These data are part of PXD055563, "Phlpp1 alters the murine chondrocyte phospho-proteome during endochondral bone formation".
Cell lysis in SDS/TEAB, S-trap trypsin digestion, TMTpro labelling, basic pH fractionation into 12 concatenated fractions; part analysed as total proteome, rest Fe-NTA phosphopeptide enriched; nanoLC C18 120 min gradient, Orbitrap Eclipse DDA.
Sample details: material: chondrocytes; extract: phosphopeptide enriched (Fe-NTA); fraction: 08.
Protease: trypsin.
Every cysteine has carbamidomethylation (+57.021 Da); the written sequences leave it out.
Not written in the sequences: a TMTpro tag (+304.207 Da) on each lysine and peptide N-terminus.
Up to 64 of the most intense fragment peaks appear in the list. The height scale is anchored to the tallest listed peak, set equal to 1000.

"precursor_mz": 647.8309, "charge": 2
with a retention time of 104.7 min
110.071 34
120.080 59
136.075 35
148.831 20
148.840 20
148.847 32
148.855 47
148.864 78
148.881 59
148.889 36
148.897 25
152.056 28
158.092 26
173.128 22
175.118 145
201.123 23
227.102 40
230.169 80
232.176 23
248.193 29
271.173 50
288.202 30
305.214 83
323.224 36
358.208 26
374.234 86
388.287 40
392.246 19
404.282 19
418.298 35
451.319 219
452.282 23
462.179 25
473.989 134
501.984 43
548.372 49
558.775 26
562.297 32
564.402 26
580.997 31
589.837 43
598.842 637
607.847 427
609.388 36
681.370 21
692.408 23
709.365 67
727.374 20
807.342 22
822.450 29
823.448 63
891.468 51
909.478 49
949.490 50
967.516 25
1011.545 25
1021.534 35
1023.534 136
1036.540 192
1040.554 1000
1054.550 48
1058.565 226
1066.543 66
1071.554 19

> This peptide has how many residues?
Residue count: 8.

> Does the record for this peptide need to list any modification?
Yes. Reportable: phosphorylation on S1.

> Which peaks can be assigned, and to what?
175.118 y1+ +R, 288.202 y2+ +I, 692.408 y6+, 823.448 y7+ +M, 807.342 b4+, 158.092 y1-NH3+, 271.173 y2-NH3+, 358.208 y3-NH3+, 562.297 b3-H3PO4+, 709.365 b4-H3PO4+, 822.450 b5-H3PO4+, 909.478 b6-H3PO4+, 598.842 p-H3PO4++, 120.080 imm F, 305.214 tag ion

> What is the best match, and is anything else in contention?
S[Phospho]MGFLSIR
Confidence: confident

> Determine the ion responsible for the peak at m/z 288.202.
The peak at m/z 288.202 belongs to y2+, i.e. the last 2 residues (IR), charge 1+.

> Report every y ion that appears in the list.
y1, y2, y6 and y7.

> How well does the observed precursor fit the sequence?
The error is -0.3 ppm, given a calculated m/z of 647.8311.